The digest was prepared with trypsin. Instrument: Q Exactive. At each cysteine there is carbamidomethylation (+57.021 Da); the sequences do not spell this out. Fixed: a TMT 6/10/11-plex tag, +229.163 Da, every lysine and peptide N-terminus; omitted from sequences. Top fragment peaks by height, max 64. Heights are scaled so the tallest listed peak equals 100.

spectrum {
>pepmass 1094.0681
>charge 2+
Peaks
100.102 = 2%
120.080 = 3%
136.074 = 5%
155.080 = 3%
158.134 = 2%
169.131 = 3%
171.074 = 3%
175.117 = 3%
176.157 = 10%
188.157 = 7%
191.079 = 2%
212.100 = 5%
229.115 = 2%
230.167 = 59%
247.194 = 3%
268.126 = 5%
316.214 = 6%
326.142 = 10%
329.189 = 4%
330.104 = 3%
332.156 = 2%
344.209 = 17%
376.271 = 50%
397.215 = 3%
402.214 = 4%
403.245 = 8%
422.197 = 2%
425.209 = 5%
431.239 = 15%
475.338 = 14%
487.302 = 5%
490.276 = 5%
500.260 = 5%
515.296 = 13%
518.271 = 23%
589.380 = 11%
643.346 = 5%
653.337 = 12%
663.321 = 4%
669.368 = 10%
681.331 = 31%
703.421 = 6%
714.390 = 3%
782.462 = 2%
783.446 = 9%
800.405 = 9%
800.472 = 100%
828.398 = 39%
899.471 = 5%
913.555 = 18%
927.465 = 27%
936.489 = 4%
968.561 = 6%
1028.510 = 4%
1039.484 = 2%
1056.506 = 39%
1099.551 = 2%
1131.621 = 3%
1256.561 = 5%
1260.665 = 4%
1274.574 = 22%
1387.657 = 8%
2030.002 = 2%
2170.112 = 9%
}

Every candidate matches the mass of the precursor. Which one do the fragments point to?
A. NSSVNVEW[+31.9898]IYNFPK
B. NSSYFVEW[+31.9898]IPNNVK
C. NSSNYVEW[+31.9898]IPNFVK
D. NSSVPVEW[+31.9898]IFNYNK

B, sequence NSSYFVEW[+31.9898]IPNNVK.

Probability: 0.90
Explained peaks:
120.080,Imm-F
136.074,Imm-Y
212.100,internal PN
229.115,internal VE
230.167,tag ion
316.214,a1
326.142,internal PNN
332.156,internal W[+31.9898]I
344.209,b1
376.271,y1
403.245,a2
425.209,internal PNNV
431.239,b2
475.338,y2
490.276,a3
500.260,b3-H2O
518.271,b3
589.380,y3
653.337,a4
663.321,b4-H2O
681.331,b4
703.421,y4
783.446,y5-NH3
800.405,a5
800.472,y5
828.398,b5
899.471,a6
913.555,y6
927.465,b6
1028.510,a7
1039.484,b7-NH3
1056.506,b7
1131.621,y7
1256.561,b8-H2O
1260.665,y8
1274.574,b8
1387.657,b9